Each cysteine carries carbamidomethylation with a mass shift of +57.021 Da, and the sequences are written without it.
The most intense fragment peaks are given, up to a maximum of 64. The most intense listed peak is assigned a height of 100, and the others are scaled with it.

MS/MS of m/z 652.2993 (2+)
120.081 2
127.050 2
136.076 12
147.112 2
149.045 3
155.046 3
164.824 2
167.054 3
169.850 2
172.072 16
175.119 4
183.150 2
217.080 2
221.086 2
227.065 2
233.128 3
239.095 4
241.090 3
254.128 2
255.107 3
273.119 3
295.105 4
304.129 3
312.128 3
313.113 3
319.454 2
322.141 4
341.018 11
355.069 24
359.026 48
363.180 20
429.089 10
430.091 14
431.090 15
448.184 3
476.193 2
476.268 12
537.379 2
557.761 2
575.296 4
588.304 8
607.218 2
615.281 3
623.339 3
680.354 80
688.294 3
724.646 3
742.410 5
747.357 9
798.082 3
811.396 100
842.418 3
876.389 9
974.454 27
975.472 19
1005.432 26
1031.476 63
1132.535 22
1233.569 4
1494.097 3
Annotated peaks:
175.119  y1
363.180  y3
476.268  y4
623.339  y5
680.354  y6
811.396  y7
974.454  y8
1031.476  y9
1132.535  y10
172.072  b2
273.119  b3
557.761  y10-H2O++
615.281  y11-NH3++
155.046  b2-NH3
255.107  b3-H2O
312.128  b4-H2O
313.113  b4-NH3
607.218  b6-NH3
304.129  TGY-H2O internal
322.141  TGY internal
120.081  F immonium
136.076  Y immonium
Best match: GNTGYMGFIGMR (prob. 0.99)
Mods: none; Share of listed intensity explained: 59%; Cleavages seen: 9 of 11; Organism: Trichoplusia ni

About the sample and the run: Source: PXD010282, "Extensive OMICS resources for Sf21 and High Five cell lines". The study's record names Spodoptera frugiperda and Trichoplusia ni. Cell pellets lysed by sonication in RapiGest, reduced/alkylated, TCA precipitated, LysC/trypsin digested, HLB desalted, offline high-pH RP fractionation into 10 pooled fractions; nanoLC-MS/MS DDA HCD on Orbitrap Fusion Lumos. Recorded for this sample: strain: High Five; material: cells; extract: tryptic peptides, high pH reversed-phase prefractionated; method: MaxQuant Andromeda peak list, HCD FTMS. The digestion used trypsin. Note that fragments of known charge are reported as if singly charged.